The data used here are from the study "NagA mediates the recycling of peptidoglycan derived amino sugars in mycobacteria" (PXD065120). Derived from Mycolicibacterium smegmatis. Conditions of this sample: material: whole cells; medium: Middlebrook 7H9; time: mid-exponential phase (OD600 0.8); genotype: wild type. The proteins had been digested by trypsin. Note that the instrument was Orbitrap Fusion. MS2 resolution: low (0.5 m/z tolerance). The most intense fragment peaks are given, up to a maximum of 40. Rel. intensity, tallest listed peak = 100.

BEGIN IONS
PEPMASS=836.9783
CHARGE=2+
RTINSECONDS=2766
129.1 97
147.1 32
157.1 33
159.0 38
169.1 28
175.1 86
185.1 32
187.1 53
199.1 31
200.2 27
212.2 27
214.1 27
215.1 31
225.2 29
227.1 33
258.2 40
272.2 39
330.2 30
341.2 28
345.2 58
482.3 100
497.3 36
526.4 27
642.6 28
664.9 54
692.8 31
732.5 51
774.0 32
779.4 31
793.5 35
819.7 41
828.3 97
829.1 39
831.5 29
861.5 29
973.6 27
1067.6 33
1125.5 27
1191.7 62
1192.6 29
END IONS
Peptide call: RLPDTAILPVHDVAR, strong, 90%
Modified residues: none
Calculated monoisotopic mass: 1671.9420 Da
Mass error: +0.0 ppm
Backbone bonds with an ion: 4 of 14
Observed mass: 1671.942 Da
Labelled peaks: y_1 175.1 | y_3 345.2 | y_7 793.5 | y_11 1191.7 | b_4 482.3 | b_12²⁺ 664.9 | y_1-H2O 157.1 | a_1 129.1 | precursor-H2O²⁺ 828.3 | y_11 isotope 1192.6